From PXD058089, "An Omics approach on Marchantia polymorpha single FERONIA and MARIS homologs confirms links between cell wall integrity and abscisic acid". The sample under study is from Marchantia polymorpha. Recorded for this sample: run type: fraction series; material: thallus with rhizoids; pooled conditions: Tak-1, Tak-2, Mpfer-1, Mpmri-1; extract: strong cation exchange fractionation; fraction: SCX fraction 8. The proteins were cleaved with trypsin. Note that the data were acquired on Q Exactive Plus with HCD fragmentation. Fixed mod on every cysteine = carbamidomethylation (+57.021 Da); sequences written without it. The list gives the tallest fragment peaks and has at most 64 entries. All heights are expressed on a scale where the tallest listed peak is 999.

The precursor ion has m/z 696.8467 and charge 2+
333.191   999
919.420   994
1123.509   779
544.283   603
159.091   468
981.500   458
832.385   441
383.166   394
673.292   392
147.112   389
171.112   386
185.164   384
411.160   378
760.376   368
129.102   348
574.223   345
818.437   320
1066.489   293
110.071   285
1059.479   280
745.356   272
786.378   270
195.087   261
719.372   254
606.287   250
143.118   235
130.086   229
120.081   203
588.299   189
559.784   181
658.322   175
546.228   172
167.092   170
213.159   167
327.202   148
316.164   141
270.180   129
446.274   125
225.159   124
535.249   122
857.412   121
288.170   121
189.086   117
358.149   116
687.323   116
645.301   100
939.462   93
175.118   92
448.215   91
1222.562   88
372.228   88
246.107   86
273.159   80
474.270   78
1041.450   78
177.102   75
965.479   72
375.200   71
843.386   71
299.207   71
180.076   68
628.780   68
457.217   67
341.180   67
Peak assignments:
175.118: y1 +R
544.283: y5
658.322: y6 +N
745.356: y7 +S
832.385: y8 +S
919.420: y9 +S
1066.489: y10 +F
1123.509: y11 +G
171.112: b2 +GL
270.180: b3 +V
327.202: b4 +G
474.270: b5 +F
143.118: a2
299.207: a4
446.274: a5
120.081: imm. F
Plausible peptides:
1. GLVGFSSSNPGTNR | 99%
Modifications: none
Explained intensity: 33%
Backbone bonds with an ion: 9 of 13
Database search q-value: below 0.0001
Order taken from the database: G1-L2, P10-N13
Another precursor seems to contribute: SEGHYVIASDWK [z=2] - y1 147.112, y2 333.191, b4 411.160, y3 448.215, y4 535.249, b5 574.223, y5 606.287, b6 673.292, y6 719.372, b7 786.378, y7 818.437, b8 857.412, y8 981.500